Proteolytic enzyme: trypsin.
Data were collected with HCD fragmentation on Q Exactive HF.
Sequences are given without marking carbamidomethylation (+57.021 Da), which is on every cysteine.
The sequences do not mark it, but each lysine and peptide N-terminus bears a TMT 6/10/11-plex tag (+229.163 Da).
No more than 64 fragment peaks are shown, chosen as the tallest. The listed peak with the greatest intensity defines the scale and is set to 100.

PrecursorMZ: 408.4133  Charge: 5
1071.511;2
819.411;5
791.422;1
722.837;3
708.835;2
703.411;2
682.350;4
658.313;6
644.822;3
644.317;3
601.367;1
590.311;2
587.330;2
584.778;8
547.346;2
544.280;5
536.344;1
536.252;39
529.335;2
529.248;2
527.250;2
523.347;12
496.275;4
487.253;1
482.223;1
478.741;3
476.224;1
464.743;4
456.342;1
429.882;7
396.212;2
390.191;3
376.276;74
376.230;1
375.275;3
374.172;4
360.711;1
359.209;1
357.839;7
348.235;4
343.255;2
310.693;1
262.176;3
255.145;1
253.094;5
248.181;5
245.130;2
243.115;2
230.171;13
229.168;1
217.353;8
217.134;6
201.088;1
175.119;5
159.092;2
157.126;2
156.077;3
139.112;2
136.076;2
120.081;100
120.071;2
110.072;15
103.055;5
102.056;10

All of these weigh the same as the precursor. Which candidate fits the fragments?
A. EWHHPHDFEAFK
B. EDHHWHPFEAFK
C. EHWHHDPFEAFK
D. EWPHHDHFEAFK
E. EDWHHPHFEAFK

Answer: C (EHWHHDPFEAFK). Matched b and y ions: 11 for A, 12 for B, 16 for C, 9 for D and 9 for E.

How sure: 99%
Fragment matches: imm(E) = 102.056 | imm(H) = 110.072 | imm(F) = 120.081 | imm(W) = 159.092 | internal-EA = 201.088 | internal-PF-28 = 217.134 | tag ion = 230.171 | internal-PF = 245.130 | internal-HD = 253.094 | y2(2+) = 262.176 | b6(3+) = 357.839 | b1 = 359.209 | internal-PFE = 374.172 | y1 = 376.276 | b7(3+) = 390.191 | b5(2+) = 478.741 | b9(3+) = 482.223 | b2 = 496.275 | y2 = 523.347 | b6-18(2+) = 527.250 | b6(2+) = 536.252 | b7(2+) = 584.778 | b8(2+) = 658.313 | b3 = 682.350 | b9(2+) = 722.837 | a4 = 791.422 | b4 = 819.411 | b6 = 1071.511